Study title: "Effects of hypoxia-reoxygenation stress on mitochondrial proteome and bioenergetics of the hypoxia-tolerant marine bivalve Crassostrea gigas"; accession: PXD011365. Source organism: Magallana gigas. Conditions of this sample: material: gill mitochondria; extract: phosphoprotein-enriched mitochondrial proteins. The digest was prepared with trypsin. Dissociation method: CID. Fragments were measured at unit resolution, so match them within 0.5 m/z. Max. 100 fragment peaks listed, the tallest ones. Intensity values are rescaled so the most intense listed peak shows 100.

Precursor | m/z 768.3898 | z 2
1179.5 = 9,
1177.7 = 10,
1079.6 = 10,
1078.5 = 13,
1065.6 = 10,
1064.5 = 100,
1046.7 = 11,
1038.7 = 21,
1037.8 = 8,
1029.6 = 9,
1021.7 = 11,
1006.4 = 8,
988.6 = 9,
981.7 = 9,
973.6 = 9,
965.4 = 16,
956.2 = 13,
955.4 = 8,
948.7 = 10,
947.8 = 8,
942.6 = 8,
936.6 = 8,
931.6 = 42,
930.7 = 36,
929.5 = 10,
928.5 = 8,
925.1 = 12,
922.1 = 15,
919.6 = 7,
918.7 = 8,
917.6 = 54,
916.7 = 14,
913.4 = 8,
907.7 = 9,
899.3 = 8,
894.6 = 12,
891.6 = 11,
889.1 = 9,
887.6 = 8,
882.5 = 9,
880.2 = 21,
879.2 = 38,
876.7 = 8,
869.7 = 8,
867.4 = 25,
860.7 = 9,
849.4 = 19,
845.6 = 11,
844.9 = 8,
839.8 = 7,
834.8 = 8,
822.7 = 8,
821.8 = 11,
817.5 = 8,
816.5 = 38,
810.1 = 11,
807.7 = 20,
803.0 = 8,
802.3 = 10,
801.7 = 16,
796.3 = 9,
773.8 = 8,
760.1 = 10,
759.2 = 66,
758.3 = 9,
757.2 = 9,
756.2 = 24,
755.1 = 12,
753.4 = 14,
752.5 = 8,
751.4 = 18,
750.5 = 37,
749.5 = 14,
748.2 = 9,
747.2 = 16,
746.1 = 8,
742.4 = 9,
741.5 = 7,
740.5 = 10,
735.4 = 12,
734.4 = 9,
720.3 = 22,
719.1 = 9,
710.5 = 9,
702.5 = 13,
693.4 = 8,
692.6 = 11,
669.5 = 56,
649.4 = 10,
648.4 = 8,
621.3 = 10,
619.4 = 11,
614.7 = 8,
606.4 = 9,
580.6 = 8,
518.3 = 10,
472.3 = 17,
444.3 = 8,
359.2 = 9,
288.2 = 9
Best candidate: DGN(+0.98)AIFTFPNTPIK (high, 95%)
Mods: deamidation on N3
Calculated mass: 1534.7668 Da
Matched intensity: 35%
Residues whose order the peaks leave open: D1-N3, P9-N10, T11-K14
Assignments: [(288.2, "b3"), (359.2, "b4"), (444.3, "a5"), (472.3, "b5"), (619.4, "b6"), (669.5, "y6"), (720.3, "b7"), (759.2, "parent-H2O²⁺"), (816.5, "y7"), (817.5, "y7 iso1"), (849.4, "b8-H2O"), (867.4, "b8"), (917.6, "y8"), (918.7, "y8 iso1"), (1046.7, "y9-H2O"), (1064.5, "y9"), (1065.6, "y9 iso1"), (1078.5, "b10"), (1079.6, "b10 iso1"), (1177.7, "y10")]